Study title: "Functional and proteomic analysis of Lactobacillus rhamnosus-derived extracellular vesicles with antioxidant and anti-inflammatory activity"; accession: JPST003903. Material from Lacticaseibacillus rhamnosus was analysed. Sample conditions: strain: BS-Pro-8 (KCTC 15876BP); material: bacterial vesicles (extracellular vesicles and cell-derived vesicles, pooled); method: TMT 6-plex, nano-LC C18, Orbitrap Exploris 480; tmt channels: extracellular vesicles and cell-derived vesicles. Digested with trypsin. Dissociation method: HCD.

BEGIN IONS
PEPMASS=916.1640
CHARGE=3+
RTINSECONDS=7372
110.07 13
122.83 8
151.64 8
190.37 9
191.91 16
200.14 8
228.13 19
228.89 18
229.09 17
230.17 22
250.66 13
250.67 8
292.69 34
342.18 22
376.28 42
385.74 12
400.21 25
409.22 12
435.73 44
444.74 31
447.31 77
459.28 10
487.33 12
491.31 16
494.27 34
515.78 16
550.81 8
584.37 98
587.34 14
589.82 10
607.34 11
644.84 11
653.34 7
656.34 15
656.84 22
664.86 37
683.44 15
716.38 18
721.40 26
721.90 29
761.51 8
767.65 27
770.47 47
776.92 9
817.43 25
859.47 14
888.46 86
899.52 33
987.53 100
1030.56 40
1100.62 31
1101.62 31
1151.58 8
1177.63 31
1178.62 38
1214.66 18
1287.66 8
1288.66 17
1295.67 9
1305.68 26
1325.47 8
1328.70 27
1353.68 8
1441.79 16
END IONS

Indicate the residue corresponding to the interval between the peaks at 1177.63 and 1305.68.
The gap equals 128.05 and corresponds to glutamine (Q), which has a residue mass of 128.06.

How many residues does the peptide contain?
Peptide length = 20 residues.

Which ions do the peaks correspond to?
376.28 (y1 +K(+229.16)), 447.31 (y2 +A), 584.37 (y3 +H), 292.69 (y3(2+)), 683.44 (y4 +V), 770.47 (y5 +S), 385.74 (y5(2+)), 899.52 (y6 +E), 1030.56 (y7 +M), 515.78 (y7(2+)), 1177.63 (y8 +F), 1305.68 (y9 +Q), 653.34 (y9(2+)), 459.28 (b2 +(+229.16)-TQ), 587.34 (b3 +Q), 716.38 (b4 +E), 817.43 (b5 +T), 888.46 (b6 +A), 987.53 (b7 +V), 1100.62 (b8 +L), 1214.66 (b9 +N), 1328.70 (b10 +N), 1441.79 (b11 +I), 1287.66 (y9-H2O), 1288.66 (y9-NH3), 200.14 (internal LN-CO), 228.13 (internal LN), 229.09 (internal NN), 342.18 (internal LNN), 110.07 (imm. H), 230.17 (tag ion), 1101.62 (b8+i), 1178.62 (y8+i)

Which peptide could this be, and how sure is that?
(+229.16)-TQQETAVLNNIQFMESVHAK(+229.16)
Match confidence: confident, 99%

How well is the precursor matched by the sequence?
Expected m/z 916.1581; deviation +6.4 ppm.

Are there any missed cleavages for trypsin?
Missed cleavages: none.

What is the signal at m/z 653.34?
The signal at m/z 653.34 corresponds to y9(2+), namely the last 9 residues (QFMESVHAK), charge 2+.

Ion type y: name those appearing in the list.
y1, y2, y3, y4, y5, y6, y7, y8 and y9.